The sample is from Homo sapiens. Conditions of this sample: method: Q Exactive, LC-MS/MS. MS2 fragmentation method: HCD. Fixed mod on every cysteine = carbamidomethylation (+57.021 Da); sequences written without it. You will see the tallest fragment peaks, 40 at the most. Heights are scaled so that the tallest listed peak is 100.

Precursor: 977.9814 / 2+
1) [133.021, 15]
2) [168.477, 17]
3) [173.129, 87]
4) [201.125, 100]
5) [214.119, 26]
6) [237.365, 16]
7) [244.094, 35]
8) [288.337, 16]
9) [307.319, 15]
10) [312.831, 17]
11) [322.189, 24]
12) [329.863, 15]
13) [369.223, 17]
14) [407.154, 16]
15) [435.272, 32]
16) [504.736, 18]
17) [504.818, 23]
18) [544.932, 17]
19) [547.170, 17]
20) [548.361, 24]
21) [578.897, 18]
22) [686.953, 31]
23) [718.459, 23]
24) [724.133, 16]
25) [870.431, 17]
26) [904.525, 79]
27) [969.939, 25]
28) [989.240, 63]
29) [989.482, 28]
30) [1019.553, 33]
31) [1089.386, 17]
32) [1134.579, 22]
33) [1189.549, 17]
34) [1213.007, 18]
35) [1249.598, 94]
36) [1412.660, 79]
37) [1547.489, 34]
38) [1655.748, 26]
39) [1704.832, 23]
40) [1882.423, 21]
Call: SLVNEYDDN[Deamidated]GEGIILFR, confident
PTMs: deamidation on N9 | Calculated monoisotopic mass: 1953.9320 Da | Precursor mass error: +8.3 ppm | Explained intensity: 57% | Source protein: Protein disulfide-isomerase A3 (PDIA3, P30101) | Protein positions: 191-207 | Taxon: Homo sapiens | Precursor neutral mass: 1953.948 Da | Order not shown by the fragments: S1-L2, N4-E5, G10-E11, G12-I13, F16-R17
Fragment assignments: 173.13 a2; 201.13 b2; 214.12 internal-VN; 244.09 internal-NE; 322.19 y2; 407.15 internal-NEY; 435.27 y3; 548.36 y4; 718.46 y6; 904.53 y8; 1019.55 y9; 1134.58 y10; 1249.60 y11; 1412.66 y12; 1655.75 y14